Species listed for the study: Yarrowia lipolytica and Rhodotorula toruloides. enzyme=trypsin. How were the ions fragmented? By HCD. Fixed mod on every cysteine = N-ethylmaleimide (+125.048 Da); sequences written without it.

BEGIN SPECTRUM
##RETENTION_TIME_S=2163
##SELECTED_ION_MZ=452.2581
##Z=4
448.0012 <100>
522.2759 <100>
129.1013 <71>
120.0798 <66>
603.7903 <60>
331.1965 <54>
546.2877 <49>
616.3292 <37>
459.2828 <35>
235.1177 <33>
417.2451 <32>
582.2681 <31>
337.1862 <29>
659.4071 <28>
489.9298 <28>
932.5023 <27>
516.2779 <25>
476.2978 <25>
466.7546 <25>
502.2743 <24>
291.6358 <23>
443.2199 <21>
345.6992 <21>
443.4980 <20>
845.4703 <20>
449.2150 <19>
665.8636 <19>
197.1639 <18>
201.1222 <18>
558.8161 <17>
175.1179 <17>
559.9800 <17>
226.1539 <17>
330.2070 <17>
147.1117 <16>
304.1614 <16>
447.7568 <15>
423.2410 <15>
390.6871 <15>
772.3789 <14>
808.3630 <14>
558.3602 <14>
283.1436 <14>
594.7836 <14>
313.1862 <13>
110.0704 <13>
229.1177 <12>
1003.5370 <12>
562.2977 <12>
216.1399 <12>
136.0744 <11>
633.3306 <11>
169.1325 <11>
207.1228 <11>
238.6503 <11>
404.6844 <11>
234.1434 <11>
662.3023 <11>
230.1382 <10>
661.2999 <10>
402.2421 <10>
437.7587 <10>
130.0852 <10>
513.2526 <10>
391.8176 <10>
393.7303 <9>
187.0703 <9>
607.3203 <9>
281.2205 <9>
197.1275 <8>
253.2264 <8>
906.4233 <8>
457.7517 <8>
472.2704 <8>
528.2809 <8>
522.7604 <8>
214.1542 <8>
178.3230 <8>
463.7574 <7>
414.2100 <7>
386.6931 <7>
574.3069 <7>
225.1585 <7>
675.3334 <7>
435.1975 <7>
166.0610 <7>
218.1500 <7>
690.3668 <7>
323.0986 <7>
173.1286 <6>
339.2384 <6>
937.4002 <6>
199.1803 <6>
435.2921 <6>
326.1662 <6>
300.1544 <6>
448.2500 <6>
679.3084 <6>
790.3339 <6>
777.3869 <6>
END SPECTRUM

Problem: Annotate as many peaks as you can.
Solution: 147.1117 = y1 | 234.1434 = y2 | 331.1965 = y3 | 558.3602 = y5 | 659.4071 = y6 | 330.2070 = y6 2+ | 845.4703 = y8 | 423.2410 = y8 2+ | 932.5023 = y9 | 466.7546 = y9 2+ | 1003.5370 = y10 | 502.2743 = y10 2+ | 558.8161 = y11 2+ | 616.3292 = y12 2+ | 665.8636 = y13 2+ | 489.9298 = y14 3+ | 522.2759 = y15 3+ | 559.9800 = y16 3+ | 339.2384 = b3 | 476.2978 = b4 | 238.6503 = b4 2+ | 345.6992 = b6 2+ | 402.2421 = b7 2+ | 437.7587 = b8 2+ | 574.3069 = b11 2+ | 129.1013 = y1-H2O | 130.0852 = y1-NH3 | 313.1862 = y3-H2O | 457.7517 = y9-H2O 2+ | 607.3203 = y12-H2O 2+ | 225.1585 = b2-NH3 | 230.1382 = b4-NH3 2+ | 337.1862 = b6-NH3 2+ | 393.7303 = b7-NH3 2+ | 472.2704 = b9-H2O 2+ | 447.7568 = precursor-H2O 4+ | 448.0012 = precursor-NH3 4+ | 173.1286 = internal TV-CO | 187.0703 = internal GE | 201.1222 = internal TV | 207.1228 = internal PH-CO | 226.1539 = internal KP | 229.1177 = internal DL | 235.1177 = internal PH | 300.1544 = internal DLA | 449.2150 = internal PHVD | 562.2977 = internal PHVDL | 633.3306 = internal PHVDLA | 110.0704 = imm. H | 448.2500 = precursor-NH3 4+ M+1

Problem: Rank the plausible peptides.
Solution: KIPHVDLASGETVKPSK
Posterior probability: 98%

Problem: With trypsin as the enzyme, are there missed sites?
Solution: Uncut after K1; total 1.

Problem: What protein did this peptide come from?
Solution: UDP-N-acetylglucosamine diphosphorylase (Rt10032_c02g0856, A0A511K911, Rhodotorula toruloides), residues 367 to 383 (not unique: other genes encoding it, 1).

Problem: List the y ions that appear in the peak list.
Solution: y1, y2, y3, y5, y6, y8, y9, y10, y11, y12, y13, y14, y15 and y16.